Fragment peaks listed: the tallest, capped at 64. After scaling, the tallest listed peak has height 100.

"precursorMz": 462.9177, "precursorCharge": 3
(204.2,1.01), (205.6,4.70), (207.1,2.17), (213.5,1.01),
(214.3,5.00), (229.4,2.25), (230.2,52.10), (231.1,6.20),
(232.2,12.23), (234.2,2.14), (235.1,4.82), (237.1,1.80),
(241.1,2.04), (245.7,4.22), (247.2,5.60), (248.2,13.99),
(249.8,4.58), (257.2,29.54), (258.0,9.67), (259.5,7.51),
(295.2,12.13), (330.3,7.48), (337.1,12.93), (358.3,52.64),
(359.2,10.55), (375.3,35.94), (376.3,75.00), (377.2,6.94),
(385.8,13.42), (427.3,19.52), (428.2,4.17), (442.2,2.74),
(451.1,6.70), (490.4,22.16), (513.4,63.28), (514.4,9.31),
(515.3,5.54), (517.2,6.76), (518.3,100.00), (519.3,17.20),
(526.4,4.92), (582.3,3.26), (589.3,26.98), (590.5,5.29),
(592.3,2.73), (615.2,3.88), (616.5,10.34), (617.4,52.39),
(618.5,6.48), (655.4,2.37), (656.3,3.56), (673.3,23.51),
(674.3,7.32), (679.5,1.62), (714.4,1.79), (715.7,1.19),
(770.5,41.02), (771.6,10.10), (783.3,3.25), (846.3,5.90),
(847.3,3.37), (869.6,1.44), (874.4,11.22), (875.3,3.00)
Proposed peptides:
* [TMT6plex]-QC[Carbamidomethyl]VPC[Carbamidomethyl]HK[TMT6plex] | 0.99
Calculated mass: 1385.7314 Da
Intensity explained: 61%
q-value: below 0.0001
Protein: Proprotein convertase subtilisin/kexin type 5 (Pcsk5, Q04592)
Location: 1394-1400
Measured neutral mass: 1385.731 Da
Order taken from the database: Q1-C2
Ions assigned: 257.2 y2++ | 330.3 a1 | 337.1 y3++ | 376.3 y1 | 377.2 y1 13C | 385.8 y4++ | 490.4 a2 | 513.4 y2 | 514.4 y2 13C | 518.3 b2 | 519.3 b2 13C | 589.3 a3 | 617.4 b3 | 618.5 b3 13C | 655.4 y3-H2O | 673.3 y3 | 674.3 y3 13C | 714.4 b4 | 770.5 y4 | 771.6 y4 13C | 869.6 y5 | 874.4 b5 | 875.3 b5 13C

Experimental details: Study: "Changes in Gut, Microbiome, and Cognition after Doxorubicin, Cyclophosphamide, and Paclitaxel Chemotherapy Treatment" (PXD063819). Sample: Mus musculus. enzyme=trypsin. Acquired on Orbitrap Eclipse. Fragments were measured at unit resolution, so match them within 0.5 m/z.